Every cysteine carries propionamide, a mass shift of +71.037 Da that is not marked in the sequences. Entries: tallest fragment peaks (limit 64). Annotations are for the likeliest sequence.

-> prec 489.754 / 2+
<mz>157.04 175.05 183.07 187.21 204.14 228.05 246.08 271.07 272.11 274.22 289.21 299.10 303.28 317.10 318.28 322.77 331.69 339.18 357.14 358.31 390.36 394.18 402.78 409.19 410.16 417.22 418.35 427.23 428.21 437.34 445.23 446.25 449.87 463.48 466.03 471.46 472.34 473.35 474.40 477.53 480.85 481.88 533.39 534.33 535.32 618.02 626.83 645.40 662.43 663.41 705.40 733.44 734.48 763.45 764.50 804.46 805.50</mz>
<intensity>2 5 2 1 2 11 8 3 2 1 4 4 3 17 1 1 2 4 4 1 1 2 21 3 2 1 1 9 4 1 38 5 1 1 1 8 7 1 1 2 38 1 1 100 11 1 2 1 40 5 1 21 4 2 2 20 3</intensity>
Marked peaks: {"b2-H2O": 157.04, "b3-H2O": 228.05, "b3": 246.08, "a4": 289.21, "b4-H2O": 299.10, "b4": 317.10, "y5++": 331.69, "y7++": 402.78, "b5-H2O": 427.23, "b5": 445.23, "p-H2O++": 480.85, "y4": 534.33, "y4 iso1": 535.32, "y5": 662.43, "y5 iso1": 663.41, "y6": 733.44, "y6 iso1": 734.48, "y7 or b8": 804.46}
Best hit: SSAAQPYVR
Confidence in the match: firm, 99%
Other possibilities: none found
Modifications: none
Calculated monoisotopic mass: 977.4930 Da
Cleavages seen: 4 of 8
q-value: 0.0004

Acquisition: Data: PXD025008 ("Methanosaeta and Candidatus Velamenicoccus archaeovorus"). Recorded for this sample: run type: fraction series; organism: Methanosaeta and Candidatus Velamenicoccus archaeovorus (enrichment culture); material: cells; medium: methanogenic medium with limonene as carbon source; fraction: gel slice 10. The enzyme used for digestion was trypsin. MS/MS on LTQ Orbitrap Velos, fragmentation by CID. Fragment tolerance: 0.5 m/z.